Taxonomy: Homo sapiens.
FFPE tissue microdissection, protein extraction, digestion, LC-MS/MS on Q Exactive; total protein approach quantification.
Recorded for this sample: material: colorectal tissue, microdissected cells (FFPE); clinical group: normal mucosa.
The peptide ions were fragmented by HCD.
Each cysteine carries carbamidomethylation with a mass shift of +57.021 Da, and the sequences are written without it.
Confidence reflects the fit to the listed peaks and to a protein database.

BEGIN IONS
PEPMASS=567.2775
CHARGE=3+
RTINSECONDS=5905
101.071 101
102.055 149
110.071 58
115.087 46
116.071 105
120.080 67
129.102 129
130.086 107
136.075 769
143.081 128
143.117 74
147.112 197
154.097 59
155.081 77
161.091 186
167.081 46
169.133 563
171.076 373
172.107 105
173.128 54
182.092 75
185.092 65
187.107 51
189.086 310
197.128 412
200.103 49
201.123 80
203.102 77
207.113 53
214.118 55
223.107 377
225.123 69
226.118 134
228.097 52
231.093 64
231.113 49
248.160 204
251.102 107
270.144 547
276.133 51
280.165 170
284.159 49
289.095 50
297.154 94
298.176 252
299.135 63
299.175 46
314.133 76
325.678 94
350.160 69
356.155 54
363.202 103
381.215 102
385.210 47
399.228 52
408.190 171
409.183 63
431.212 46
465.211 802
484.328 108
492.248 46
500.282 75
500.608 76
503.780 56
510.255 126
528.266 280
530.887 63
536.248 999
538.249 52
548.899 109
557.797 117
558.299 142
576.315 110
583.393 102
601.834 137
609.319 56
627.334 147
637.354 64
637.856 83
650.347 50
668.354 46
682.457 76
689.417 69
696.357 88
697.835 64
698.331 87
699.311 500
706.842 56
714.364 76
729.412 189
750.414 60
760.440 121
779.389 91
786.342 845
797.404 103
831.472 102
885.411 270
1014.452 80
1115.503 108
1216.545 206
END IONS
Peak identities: immonium E at 102.055, y2-NH3++ at 116.071, y1-H2O+ at 129.102, y1-NH3+ at 130.086, immonium Y at 136.075, y1+ at 147.112, a2+ at 161.091, int(VP-CO) at 169.133, b2-H2O+ at 171.076, int(TV-CO) at 173.128, int(TT-H2O) at 185.092, int(VS) at 187.107, b2+ at 189.086, int(VP) at 197.128, int(TV) at 201.123, int(TT) at 203.102, int(SY-CO) at 223.107, y2+ at 248.160, int(SY) at 251.102, b3-H2O+ at 270.144, int(TVP-H2O) at 280.165, int(AGC) at 289.095, int(TVP) at 298.176, y6++ at 350.160, b4+ at 385.210, y3+ at 408.190, int(VTTE) at 431.212, y4+ at 465.211, int(PVTTE) at 528.266, y5+ at 536.248, int(PVTTEV) at 627.334, b7-H2O+ at 668.354, y13-H2O++ at 697.835, y13-NH3++ at 698.331, y6+ at 699.311, y13++ at 706.842, y7+ at 786.342, b8-H2O+ at 797.404, y8+ at 885.411, y9+ at 1014.452, y10+ at 1115.503, y11+ at 1216.545
Potential peptides:
- STVPVTTEVSYAGCTK | firm, 99%
Mods: only the fixed ones
Chemical formula: C72H118N18O27S
Calculated mass: 1698.8135 Da
Explained intensity: 69%
Backbone bonds with an ion: 14 of 15
Species: Homo sapiens
Residues the ladder does not order: S1-T2